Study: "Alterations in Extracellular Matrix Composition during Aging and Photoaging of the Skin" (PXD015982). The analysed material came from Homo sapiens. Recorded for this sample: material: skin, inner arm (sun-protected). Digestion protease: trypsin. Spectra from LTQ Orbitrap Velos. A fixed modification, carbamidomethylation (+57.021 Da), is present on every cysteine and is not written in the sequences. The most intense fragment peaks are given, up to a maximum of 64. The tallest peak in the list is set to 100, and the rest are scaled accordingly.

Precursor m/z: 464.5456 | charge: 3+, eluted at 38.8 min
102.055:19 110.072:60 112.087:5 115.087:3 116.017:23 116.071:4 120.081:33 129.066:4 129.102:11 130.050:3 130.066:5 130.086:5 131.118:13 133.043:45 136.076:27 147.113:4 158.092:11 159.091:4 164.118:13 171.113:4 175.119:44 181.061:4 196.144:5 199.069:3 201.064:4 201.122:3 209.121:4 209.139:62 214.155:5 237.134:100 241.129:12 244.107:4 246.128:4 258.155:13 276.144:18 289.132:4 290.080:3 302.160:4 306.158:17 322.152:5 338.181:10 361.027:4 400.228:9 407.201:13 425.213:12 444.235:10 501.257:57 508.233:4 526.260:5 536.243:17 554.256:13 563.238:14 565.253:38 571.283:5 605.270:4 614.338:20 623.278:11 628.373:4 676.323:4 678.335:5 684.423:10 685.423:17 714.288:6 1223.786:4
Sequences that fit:
* HVTSECLGWM(+15.99)R: likely, 80%
* HVTSECLGW(+15.99)MR: long shot, 20%
The peaks do not settle the modification site.
Species: Homo sapiens
What each peak is for the leading candidate:
102.055 19 Imm-E
110.072 60 Imm-H
112.087 5 Imm-R-17
115.087 3 ?
116.017 23 ?
116.071 4 ?
120.081 33 ?
129.066 4 ?
129.102 11 ?
130.050 3 ?
130.066 5 ?
130.086 5 ?
131.118 13 ?
133.043 45 Imm-C(cam)
136.076 27 ?
147.113 4 ?
158.092 11 y1-17
159.091 4 Imm-W
164.118 13 ?
171.113 4 internal LG
175.119 44 y1
181.061 4 ?
196.144 5 ?
199.069 3 ?
201.064 4 ?
201.122 3 internal VT
209.121 4 ?
209.139 62 a2
214.155 5 ?
237.134 100 b2
241.129 12 ?
244.107 4 internal GW
246.128 4 ?
258.155 13 y2-64
276.144 18 ?
289.132 4 ?
290.080 3 internal EC
302.160 4 ?
306.158 17 ?
322.152 5 y2
338.181 10 b3
361.027 4 ?
400.228 9 ?
407.201 13 b4-18
425.213 12 b4
444.235 10 y3-64
501.257 57 y4-64
508.233 4 y3
526.260 5 a5
536.243 17 b5-18
554.256 13 b5
563.238 14 ?
565.253 38 y4
571.283 5 ?
605.270 4 ?
614.338 20 y5-64
623.278 11 ?
628.373 4 ?
676.323 4 ?
678.335 5 y5
684.423 10 ?
685.423 17 ?
714.288 6 b6
1223.786 4 ?